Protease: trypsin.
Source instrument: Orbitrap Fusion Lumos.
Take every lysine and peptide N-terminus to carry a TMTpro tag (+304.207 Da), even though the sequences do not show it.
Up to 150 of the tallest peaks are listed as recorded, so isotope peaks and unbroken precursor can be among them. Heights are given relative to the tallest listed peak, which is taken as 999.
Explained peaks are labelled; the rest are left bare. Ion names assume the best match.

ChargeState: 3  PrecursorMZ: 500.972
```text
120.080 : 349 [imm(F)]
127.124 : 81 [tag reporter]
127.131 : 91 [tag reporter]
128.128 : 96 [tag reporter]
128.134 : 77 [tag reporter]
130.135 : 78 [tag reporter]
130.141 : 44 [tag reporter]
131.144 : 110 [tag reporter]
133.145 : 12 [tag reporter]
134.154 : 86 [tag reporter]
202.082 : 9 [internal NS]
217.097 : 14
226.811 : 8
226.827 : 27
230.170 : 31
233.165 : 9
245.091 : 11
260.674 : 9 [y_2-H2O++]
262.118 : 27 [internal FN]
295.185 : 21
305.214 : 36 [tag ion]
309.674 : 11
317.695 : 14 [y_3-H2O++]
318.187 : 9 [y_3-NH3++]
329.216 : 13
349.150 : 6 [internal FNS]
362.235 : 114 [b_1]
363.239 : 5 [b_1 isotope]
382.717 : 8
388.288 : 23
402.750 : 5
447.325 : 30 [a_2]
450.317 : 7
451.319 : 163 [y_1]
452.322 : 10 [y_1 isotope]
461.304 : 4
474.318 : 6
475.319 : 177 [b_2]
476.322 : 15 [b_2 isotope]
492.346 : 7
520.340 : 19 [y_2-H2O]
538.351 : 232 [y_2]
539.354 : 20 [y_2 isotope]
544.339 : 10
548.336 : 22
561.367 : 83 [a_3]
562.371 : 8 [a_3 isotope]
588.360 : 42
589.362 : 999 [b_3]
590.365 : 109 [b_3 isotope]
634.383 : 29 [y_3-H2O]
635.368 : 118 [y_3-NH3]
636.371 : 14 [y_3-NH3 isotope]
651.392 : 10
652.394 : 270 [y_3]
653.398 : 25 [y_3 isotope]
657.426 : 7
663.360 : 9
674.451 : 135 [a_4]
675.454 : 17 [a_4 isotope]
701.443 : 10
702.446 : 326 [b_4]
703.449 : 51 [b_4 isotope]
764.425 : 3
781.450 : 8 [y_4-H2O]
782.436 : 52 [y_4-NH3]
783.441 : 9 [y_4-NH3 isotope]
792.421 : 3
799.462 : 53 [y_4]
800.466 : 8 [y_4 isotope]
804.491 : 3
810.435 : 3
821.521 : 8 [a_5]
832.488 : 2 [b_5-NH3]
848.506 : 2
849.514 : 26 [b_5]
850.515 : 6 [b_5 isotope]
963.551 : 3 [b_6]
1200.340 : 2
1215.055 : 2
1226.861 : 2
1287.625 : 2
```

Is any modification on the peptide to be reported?
No, nothing to report.

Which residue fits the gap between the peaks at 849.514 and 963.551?
That is a gap of 114.037, so it matches asparagine (N) (residue mass 114.043).

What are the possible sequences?
1. GLNIFNSK [99%]